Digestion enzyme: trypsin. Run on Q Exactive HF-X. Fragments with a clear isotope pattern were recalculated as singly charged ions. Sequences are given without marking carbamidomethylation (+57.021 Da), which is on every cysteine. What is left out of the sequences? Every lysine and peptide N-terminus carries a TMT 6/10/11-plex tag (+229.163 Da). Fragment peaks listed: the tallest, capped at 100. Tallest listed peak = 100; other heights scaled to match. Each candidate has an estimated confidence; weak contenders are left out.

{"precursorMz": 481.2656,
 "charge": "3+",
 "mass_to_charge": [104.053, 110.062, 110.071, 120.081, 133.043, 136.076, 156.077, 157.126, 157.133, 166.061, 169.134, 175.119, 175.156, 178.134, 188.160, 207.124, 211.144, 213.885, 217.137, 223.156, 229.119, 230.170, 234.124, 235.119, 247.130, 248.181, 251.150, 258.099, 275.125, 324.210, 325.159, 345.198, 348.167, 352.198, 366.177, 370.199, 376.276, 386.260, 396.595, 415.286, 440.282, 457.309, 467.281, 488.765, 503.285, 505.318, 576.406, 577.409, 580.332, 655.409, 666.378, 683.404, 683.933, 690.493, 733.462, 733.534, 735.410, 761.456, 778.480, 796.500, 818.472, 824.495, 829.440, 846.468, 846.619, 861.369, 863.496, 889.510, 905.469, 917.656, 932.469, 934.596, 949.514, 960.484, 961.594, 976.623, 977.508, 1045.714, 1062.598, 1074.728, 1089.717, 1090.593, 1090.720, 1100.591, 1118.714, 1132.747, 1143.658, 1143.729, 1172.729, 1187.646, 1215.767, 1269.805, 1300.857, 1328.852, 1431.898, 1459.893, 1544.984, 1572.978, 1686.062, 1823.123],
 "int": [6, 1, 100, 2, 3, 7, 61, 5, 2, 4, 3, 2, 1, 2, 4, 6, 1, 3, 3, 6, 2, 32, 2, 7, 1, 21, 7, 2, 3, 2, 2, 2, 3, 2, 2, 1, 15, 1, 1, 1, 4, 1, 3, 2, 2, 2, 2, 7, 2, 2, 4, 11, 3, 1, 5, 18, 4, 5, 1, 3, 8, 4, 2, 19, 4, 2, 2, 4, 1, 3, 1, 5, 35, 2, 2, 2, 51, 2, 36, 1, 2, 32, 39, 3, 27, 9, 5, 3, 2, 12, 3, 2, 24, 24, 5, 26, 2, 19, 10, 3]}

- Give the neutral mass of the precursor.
  Take the m/z, subtract 1.00728, multiply what remains by 3, and you get 1440.775 Da.

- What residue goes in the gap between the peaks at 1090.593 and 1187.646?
  gap=97.053; residue=proline (P); residue mass=97.053

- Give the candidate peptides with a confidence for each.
    ARPEYMLPVH [99%]

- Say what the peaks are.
  156.077 = y1; 352.198 = y3; 457.309 = b2; 683.404 = b4; 846.468 = b5; 977.508 = b6; 1090.593 = b7; 1187.646 = b8; 440.282 = b2-NH3; 666.378 = b4-NH3; 829.440 = b5-NH3; 960.484 = b6-NH3; 655.409 = a4; 818.472 = a5; 949.514 = a6; 1062.598 = a7; 104.053 = imm(M); 110.071 = imm(H); 136.076 = imm(Y); 230.170 = intact tag

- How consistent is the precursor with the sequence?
  The calculated m/z is 481.2656, so the error is -0.1 ppm.